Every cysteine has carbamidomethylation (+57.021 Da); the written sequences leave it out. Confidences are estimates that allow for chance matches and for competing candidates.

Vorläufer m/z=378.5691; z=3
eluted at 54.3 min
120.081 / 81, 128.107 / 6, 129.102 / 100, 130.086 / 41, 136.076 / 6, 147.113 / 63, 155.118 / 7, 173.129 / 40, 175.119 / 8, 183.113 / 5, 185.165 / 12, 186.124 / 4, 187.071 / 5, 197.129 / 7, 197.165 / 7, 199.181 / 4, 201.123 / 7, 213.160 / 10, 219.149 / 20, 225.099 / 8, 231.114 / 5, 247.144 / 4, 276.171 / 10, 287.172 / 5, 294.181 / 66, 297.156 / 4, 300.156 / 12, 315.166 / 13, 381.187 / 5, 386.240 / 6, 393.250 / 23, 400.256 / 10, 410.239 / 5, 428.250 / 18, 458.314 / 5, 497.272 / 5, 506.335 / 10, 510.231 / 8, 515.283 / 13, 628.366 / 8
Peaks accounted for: immonium F at 120.08, y1-18 at 129.10, y1-17 at 130.09, y1 at 147.11, a2 at 173.13, b2-18 at 183.11, int. LV-28 at 185.17, int. KG at 186.12, int. GE at 187.07, y3^2 at 197.13, b2 at 201.12, int. LV at 213.16, int. VF-28 at 219.15, int. VF at 247.14, y2-18 at 276.17, y2 at 294.18, int. KGE-18 at 297.16, int. GEL at 300.16, int. KGE at 315.17, b4 at 386.24, y3 at 393.25, int. KGEL at 428.25, b5-18 at 497.27, y4 at 506.34, b5 at 515.28, b6 at 628.37
Assignment: TVKGELLVFK [high]
Mods: none
Monoisotopic mass: 1132.6856 Da
Precursor error: -0.1 ppm
Explained intensity: 87%
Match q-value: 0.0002
From protein: Oligopeptide/dipeptide ABC transporter, periplasmic peptide-binding protein, putative (TDE_0985, Q73P15)
Observed mass: 1132.685 Da

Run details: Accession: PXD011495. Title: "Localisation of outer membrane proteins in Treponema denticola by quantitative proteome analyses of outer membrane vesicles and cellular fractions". Source organism: Treponema denticola ATCC 35405. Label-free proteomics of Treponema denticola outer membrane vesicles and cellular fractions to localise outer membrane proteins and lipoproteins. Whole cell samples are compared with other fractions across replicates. Conditions of this sample: strain: ATCC 35405. Protease used: trypsin. Spectra from Q Exactive.